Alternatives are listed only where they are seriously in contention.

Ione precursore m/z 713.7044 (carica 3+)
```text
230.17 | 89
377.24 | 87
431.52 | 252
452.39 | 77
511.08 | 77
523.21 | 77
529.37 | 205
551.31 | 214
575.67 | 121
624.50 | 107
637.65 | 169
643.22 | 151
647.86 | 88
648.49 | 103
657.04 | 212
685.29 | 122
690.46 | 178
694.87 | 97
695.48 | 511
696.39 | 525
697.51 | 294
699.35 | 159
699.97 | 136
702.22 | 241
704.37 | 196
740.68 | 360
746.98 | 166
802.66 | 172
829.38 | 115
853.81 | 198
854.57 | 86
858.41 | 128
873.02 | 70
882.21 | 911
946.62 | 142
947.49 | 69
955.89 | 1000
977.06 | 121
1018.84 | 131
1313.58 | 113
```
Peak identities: 529.37: y5; 643.22: y6 +N; 575.67: y11++; 853.81: y16++; 882.21: y17++ +G; 955.89: y18++ +F; 637.65: y18+++; 230.17: b2 +ND; 377.24: b3 +F; 657.04: b12++; 511.08: y5-H2O; 696.39: y7-H2O; 873.02: y17-H2O++; 946.62: y18-H2O++; 858.41: b8-H2O; 647.86: b12-H2O++; 704.37: b13-H2O++; 648.49: b6 or b12-NH3++; 697.51: y7-H2O 13C
Peptide call: NDFGTIDILVHSLANGPEVK
Confidence: 99%
Alternative assignments: -
Formula: C95H151N25O31
Theoretical neutral mass: 2138.1008 Da
Mass error: -4.4 ppm
Cleavages seen: 7 of 19
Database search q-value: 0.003
Order taken from the database: N1-D2, T5-L9, V10-S12, L13-A14, G16-K20

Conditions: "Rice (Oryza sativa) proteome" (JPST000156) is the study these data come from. The sample material stems from Oryza sativa. Experimental condition: material: undifferentiated cultured cells; extract: tryptic digest; fraction: IEF fraction 1. Protease for the digest: trypsin. The peptides were measured on LTQ Orbitrap. Fragment masses are of low resolution, good to about 0.5 m/z.